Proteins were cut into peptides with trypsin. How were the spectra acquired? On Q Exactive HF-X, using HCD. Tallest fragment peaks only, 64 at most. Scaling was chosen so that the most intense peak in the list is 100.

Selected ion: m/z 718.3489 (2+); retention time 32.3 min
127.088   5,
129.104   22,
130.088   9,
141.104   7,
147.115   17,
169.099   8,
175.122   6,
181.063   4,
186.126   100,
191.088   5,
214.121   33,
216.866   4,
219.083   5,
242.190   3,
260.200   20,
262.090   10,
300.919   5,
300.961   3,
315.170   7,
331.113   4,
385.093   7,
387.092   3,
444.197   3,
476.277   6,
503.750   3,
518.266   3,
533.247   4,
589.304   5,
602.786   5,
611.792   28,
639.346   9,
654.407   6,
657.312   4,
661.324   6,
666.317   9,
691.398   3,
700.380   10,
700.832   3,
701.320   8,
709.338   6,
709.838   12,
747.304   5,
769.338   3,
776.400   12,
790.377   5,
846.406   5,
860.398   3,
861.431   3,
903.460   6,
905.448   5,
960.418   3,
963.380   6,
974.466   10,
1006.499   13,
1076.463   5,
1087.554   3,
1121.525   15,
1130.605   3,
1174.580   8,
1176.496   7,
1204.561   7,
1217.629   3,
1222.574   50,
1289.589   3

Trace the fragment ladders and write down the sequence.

Given a precursor m/z of 718.3489 and a charge of 2+, the neutral mass equals 1434.683 Da.

The y series is read from the C-terminus and starts from water plus a proton (19.018):
y1 147.115: +128.097 = K
y2 260.200: +113.085 = L/I
y4 476.277: +216.077 = a gap consistent with D + T, or E + S
y5 639.346: +163.069 = Y
y6 776.400: +137.054 = H
y7 905.448: +129.048 = E
y8 1006.499: +101.051 = T
y9 1121.525: +115.026 = D
y10 1222.574: +101.049 = T
The last y ion falls 213.12 short of MH+, which corresponds to a gap consistent with G + R, or N + V

b series, N-terminal end first, starting from the mass of a proton (1.007):
b2 214.121: +213.114 = a gap consistent with G + R, or N + V
b3 315.170: +101.049 = T
b ion 960.418: +645.248 = a gap, left open
b ion 1176.496: +216.078 = a gap consistent with D + T, or E + S
b ion 1289.589: +113.093 = L/I
MH+ minus water minus the last b ion: 128.09 = K

Sequence with mass gaps: (213.114 Da)TDTEHY(216.078 Da)LK. L = Leu or Ile.

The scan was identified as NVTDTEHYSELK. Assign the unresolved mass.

Gap 213.114 -> NV (213.111)
Gap 216.078 -> SE (216.075)
Total: 1434.663 Da calculated, 1434.683 Da from the precursor.

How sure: firm, 99%
Peak annotations:
m/z 129.104: y1-H2O
m/z 130.088: y1-NH3
m/z 147.115: y1
m/z 186.126: a2
m/z 214.121: b2
m/z 242.190: y2-H2O
m/z 260.200: y2
m/z 315.170: b3
m/z 476.277: y4
m/z 503.750: y8^2
m/z 602.786: y10-H2O^2
m/z 611.792: y10^2
m/z 639.346: y5
m/z 661.324: y11^2
m/z 709.338: p-H2O^2
m/z 709.838: p-NH3^2
m/z 776.400: y6
m/z 905.448: y7
m/z 960.418: b8
m/z 1006.499: y8
m/z 1121.525: y9
m/z 1176.496: b10
m/z 1204.561: y10-H2O
m/z 1222.574: y10
m/z 1289.589: b11